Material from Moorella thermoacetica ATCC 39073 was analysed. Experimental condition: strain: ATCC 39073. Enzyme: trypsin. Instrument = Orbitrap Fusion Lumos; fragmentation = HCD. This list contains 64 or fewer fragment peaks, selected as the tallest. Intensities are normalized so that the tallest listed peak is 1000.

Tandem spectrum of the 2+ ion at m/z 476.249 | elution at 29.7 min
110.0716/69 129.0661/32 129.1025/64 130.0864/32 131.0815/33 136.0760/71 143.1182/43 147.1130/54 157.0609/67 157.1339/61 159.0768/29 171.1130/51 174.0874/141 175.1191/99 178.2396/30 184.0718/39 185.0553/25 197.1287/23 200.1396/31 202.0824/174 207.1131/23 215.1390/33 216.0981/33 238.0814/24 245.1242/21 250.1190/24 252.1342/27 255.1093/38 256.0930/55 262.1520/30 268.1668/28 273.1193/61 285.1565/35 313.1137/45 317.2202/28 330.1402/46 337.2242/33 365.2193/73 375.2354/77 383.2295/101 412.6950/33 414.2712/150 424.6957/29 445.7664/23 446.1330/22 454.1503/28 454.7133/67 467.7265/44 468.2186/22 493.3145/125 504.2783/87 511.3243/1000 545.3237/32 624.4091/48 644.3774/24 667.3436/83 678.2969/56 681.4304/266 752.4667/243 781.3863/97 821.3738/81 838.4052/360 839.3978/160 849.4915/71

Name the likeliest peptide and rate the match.
* IGNYELSR	99%

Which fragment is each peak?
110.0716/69 [none] 129.0661/32 [none] 129.1025/64 [none] 130.0864/32 [none] 131.0815/33 [none] 136.0760/71 [imm(Y)] 143.1182/43 [a2] 147.1130/54 [none] 157.0609/67 [none] 157.1339/61 [none] 159.0768/29 [none] 171.1130/51 [b2] 174.0874/141 [none] 175.1191/99 [y1] 178.2396/30 [none] 184.0718/39 [none] 185.0553/25 [none] 197.1287/23 [none] 200.1396/31 [none] 202.0824/174 [none] 207.1131/23 [none] 215.1390/33 [none] 216.0981/33 [none] 238.0814/24 [none] 245.1242/21 [y2-NH3] 250.1190/24 [none] 252.1342/27 [none] 255.1093/38 [none] 256.0930/55 [none] 262.1520/30 [y2] 268.1668/28 [none] 273.1193/61 [none] 285.1565/35 [b3] 313.1137/45 [none] 317.2202/28 [none] 330.1402/46 [none] 337.2242/33 [none] 365.2193/73 [none] 375.2354/77 [y3] 383.2295/101 [none] 412.6950/33 [none] 414.2712/150 [none] 424.6957/29 [none] 445.7664/23 [none] 446.1330/22 [none] 454.1503/28 [none] 454.7133/67 [none] 467.7265/44 [none] 468.2186/22 [none] 493.3145/125 [none] 504.2783/87 [y4] 511.3243/1000 [none] 545.3237/32 [none] 624.4091/48 [none] 644.3774/24 [none] 667.3436/83 [y5] 678.2969/56 [none] 681.4304/266 [none] 752.4667/243 [none] 781.3863/97 [y6] 821.3738/81 [y7-NH3] 838.4052/360 [y7] 839.3978/160 [none] 849.4915/71 [none]

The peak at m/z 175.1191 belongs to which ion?
The peak at m/z 175.1191 is y1: the last residue (R), charge 1+.

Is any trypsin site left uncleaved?
No missed cleavages.

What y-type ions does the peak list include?
y1, y2, y3, y4, y5, y6 and y7.

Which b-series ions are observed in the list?
b2 and b3.